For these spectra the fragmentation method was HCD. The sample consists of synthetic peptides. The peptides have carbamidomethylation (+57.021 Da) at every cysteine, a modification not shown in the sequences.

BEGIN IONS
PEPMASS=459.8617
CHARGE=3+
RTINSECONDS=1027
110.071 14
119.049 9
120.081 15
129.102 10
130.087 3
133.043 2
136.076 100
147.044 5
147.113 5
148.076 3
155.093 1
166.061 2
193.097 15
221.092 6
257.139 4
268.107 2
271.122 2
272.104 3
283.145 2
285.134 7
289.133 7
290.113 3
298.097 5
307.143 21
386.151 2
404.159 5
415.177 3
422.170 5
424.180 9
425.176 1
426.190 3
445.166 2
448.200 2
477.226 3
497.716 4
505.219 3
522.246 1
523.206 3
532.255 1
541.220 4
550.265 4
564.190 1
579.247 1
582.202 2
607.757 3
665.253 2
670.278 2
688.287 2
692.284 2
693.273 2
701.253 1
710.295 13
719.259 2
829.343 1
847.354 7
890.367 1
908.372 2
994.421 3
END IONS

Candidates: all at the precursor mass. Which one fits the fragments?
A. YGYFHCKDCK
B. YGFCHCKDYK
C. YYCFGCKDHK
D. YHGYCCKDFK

It's A: YGYFHCKDCK.

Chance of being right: 0.99
Interpreted peaks: 136.08 imm Y, 307.14 y2, 120.08 imm F, 193.10 a2, 110.07 imm H, 710.30 y5, 129.10 y1-H2O, 424.18 y6 2+, 285.13 int. FH, 847.35 y6, 289.13 y2-H2O, 221.09 b2, 422.17 y3, 404.16 y3-H2O, 147.11 y1, 298.10 int. HC, 541.22 int. HCKD, 550.27 y4, 497.72 y7 2+, 257.14 int. FH-CO, 415.18 y6-H2O 2+, 130.09 y1-NH3, 607.76 y9 2+, 505.22 int. GYFH, 290.11 y2-NH3, 994.42 y7, 426.19 int. HCK, 692.28 y5-H2O, 445.17 int. FHC, 693.27 y5-NH3, 133.04 imm C(cam), 448.20 int. YFH, 829.34 y6-H2O, 564.19 int. CKDC, 532.26 y4-H2O, 579.25 y8 2+